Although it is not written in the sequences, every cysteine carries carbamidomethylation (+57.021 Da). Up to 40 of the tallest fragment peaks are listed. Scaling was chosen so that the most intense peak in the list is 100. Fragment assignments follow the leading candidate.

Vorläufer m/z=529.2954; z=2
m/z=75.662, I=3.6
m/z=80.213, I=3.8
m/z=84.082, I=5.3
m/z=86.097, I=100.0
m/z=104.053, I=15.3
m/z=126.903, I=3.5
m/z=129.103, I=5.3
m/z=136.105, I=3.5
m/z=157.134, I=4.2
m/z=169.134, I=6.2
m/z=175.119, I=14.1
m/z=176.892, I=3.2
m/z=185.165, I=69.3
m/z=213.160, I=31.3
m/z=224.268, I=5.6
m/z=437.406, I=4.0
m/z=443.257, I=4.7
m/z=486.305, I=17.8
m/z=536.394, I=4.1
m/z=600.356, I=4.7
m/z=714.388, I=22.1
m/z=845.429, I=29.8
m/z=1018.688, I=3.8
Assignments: 175.119 y1, 486.305 y4, 714.388 y6, 845.429 y7, 213.160 b2, 185.165 a2, 86.097 L/I immonium, 104.053 M immonium
Peptide call: VLMNNPTIR
Probability: 0.99
Chemical formula: C45H80N14O13S | Calculated monoisotopic mass: 1056.5750 Da | Error: +1.2 ppm | Bond coverage: 4 of 8 | From protein: Carbonic anhydrase (cas1, C1L335) | Precursor neutral mass: 1056.576 Da | Order not fixed by the main ion series: V1-L2, P6-I8

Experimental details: Sampled organism(s): Sordaria macrospora. Sample details: material: mycelium, biotin affinity-enriched proteins; medium: Biomalt maize medium. The protease used was trypsin. MS used: Q Exactive HF. Peaks come from MaxQuant's processed lists, in which most multiply charged fragments are given as 1+.